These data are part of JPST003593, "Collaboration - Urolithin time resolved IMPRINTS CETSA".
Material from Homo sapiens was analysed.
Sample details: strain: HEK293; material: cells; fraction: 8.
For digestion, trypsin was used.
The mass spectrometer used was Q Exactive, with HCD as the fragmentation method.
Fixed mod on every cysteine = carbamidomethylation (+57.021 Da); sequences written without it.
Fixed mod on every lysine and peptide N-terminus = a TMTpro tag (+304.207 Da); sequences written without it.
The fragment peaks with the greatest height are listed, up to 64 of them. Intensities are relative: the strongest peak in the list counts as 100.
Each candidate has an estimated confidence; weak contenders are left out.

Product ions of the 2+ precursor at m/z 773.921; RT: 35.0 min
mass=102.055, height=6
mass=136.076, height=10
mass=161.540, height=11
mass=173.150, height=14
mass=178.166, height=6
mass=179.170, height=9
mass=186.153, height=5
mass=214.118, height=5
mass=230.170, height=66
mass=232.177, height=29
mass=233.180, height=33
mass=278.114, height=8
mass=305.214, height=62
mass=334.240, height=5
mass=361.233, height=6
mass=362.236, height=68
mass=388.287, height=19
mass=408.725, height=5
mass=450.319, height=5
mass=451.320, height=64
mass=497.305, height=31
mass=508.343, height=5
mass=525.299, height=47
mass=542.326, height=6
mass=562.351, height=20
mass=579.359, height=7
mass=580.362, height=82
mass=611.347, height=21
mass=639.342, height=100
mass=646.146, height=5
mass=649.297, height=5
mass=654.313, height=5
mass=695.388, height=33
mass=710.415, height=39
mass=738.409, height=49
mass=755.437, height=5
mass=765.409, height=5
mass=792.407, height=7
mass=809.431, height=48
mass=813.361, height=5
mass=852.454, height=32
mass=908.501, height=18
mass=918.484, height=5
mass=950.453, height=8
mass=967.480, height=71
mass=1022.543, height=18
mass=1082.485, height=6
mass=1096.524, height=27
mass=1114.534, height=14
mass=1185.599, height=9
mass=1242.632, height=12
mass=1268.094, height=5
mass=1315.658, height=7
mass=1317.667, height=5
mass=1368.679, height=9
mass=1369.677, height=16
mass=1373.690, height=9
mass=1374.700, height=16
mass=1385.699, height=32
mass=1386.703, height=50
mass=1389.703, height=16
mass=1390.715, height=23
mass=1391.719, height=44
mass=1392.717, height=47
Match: GYNVNDEK, confident
Modifications: only the fixed ones
Elemental formula: C55[13C]14H109N13[15N]4O22
Calculated monoisotopic mass: 1545.8284 Da
Matched intensity: 61%
Cleavages seen: 7 of 7
From protein: Brain acid soluble protein 1 (BASP1, P80723)
Protein positions: 11-18
Species: Homo sapiens
Precursor neutral mass: 1545.827 Da
Order not fixed by the main ion series: none
Explained peaks:
102.055: immonium E
136.076: immonium Y
214.118: int NV
278.114: int YN
305.214: cleaved tag
334.240: a1
362.236: b1
451.320: y1
497.305: a2
525.299: b2
562.351: y2-H2O
580.362: y2
611.347: a3
639.342: b3
695.388: y3
710.415: a4
738.409: b4
765.409: precursor-NH3^2
792.407: y4-NH3
809.431: y4
852.454: b5
908.501: y5
950.453: b6-NH3
967.480: b6
1022.543: y6
1096.524: b7
1185.599: y7